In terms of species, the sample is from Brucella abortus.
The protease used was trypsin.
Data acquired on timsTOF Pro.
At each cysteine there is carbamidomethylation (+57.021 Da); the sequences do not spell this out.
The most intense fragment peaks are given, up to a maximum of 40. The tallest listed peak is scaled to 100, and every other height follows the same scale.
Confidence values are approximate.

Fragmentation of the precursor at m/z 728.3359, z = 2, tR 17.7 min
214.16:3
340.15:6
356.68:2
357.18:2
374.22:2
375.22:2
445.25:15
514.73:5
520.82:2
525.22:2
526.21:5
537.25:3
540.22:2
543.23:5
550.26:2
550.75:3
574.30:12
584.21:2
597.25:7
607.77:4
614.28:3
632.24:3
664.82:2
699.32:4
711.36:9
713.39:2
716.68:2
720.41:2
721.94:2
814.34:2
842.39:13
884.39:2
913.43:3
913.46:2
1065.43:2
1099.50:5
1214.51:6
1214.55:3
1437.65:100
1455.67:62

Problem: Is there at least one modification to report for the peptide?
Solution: The answer is no.

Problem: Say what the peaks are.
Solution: [(340.15, "b3-NH3"), (357.18, "b3"), (374.22, "y3"), (445.25, "y4"), (514.73, "y9++"), (525.22, "b5-H2O"), (526.21, "b5-NH3"), (543.23, "b5"), (550.26, "y10++"), (574.30, "y5"), (597.25, "b6-NH3"), (607.77, "y11++"), (614.28, "b6"), (711.36, "y6"), (842.39, "y7"), (913.43, "y8"), (1065.43, "b10-NH3"), (1099.50, "y10"), (1214.51, "y11"), (1455.67, "precursor")]

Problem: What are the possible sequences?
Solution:
1) QLDADAMHEAAQR: confident, 99%

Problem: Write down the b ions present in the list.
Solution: b3, b5 and b6.